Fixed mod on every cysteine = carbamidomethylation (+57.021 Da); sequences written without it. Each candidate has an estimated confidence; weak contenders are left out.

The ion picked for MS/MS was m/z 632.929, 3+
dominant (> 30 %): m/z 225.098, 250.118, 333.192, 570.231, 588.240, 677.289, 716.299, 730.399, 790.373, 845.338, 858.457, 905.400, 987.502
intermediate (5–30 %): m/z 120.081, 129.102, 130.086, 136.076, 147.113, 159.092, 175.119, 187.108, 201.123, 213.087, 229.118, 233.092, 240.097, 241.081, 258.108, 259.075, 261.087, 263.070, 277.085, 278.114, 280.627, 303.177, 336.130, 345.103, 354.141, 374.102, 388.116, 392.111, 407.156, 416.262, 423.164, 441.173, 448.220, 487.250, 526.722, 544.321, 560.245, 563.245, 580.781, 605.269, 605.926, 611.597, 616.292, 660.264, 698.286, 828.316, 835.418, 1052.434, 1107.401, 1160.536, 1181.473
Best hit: SHESFQEM(+15.99)DLNDDWK
Estimated confidence: high, 99%
Mods: oxidation on M8; Theoretical neutral mass: 1895.7632 Da; Explained intensity: 68%; Bonds covered: 13 of 14; Taxon: Homo sapiens; Neutral mass: 1895.765 Da; Residues whose order the peaks leave open: S1-H2
Labelled peaks: 120.081 -> Imm-F; 129.102 -> y1-H2O; 130.086 -> y1-NH3; 147.113 -> y1; 159.092 -> Imm-W; 201.123 -> int(DL-CO); 225.098 -> b2; 229.118 -> int(DL); 240.097 -> int(QE-H2O); 258.108 -> int(QE); 259.075 -> int(EM(+15.99)-H2O); 263.070 -> int(M(+15.99)D); 277.085 -> int(EM(+15.99)); 333.192 -> y2; 336.130 -> b3-H2O; 345.103 -> int(NDD); 354.141 -> b3; 374.102 -> int(EM(+15.99)D-H2O); 392.111 -> int(EM(+15.99)D); 423.164 -> b4-H2O; 441.173 -> b4; 448.220 -> y3; 526.722 -> y8++; 560.245 -> a5; 563.245 -> y4; 570.231 -> b5-H2O; 588.240 -> b5; 611.597 -> parent-CH4SO+++; 660.264 -> y5-NH3; 677.289 -> y5; 698.286 -> b6-H2O; 716.299 -> b6; 790.373 -> y6; 828.316 -> b7-NH3; 845.338 -> b7; 905.400 -> y7; 1052.434 -> y8; 1107.401 -> b9; 1181.473 -> y9

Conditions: Biological source: Homo sapiens. The digestion used trypsin. The spectra were recorded with HCD fragmentation.